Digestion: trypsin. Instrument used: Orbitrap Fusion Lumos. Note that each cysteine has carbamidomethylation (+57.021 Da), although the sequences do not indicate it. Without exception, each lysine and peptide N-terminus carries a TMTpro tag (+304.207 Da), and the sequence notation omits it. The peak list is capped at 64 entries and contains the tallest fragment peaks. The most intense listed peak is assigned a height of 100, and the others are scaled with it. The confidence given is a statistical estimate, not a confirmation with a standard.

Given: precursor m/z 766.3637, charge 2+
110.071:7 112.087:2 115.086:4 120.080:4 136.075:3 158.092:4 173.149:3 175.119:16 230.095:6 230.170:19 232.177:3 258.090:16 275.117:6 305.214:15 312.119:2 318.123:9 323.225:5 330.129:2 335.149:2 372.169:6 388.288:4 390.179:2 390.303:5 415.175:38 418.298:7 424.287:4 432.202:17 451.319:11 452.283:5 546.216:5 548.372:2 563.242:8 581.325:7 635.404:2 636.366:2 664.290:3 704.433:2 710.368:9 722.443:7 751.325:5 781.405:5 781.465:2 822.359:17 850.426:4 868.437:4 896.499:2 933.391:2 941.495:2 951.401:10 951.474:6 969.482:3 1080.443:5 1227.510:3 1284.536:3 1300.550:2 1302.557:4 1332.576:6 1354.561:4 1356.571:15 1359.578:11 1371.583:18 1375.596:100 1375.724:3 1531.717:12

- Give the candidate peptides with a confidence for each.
  FEEASTMPCR (0.99)

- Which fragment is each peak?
  - 112.087: imm. R-NH3
- 120.080: imm. F
- 158.092: y1-NH3
- 175.119: y1
- 305.214: tag ion
- 312.119: internal EEA-H2O
- 318.123: y2-NH3
- 330.129: internal EEA
- 335.149: y2
- 415.175: y3-NH3
- 424.287: a1
- 432.202: y3
- 452.283: b1
- 546.216: y4-NH3
- 563.242: y4
- 581.325: b2
- 664.290: y5
- 710.368: b3
- 751.325: y6
- 781.405: b4
- 822.359: y7
- 850.426: b5-H2O
- 868.437: b5
- 933.391: y8-H2O
- 941.495: a6
- 951.401: y8
- 951.474: b6-H2O
- 969.482: b6
- 1080.443: y9
- 1531.717: prec

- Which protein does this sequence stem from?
  Transducin beta-like protein 2 (Tbl2, Q9R099), residues 322 to 331.

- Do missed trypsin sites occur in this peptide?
  None were missed.

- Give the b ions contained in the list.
  b1, b2, b3, b4, b5 and b6.

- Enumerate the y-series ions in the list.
  y1, y2, y3, y4, y5, y6, y7, y8 and y9.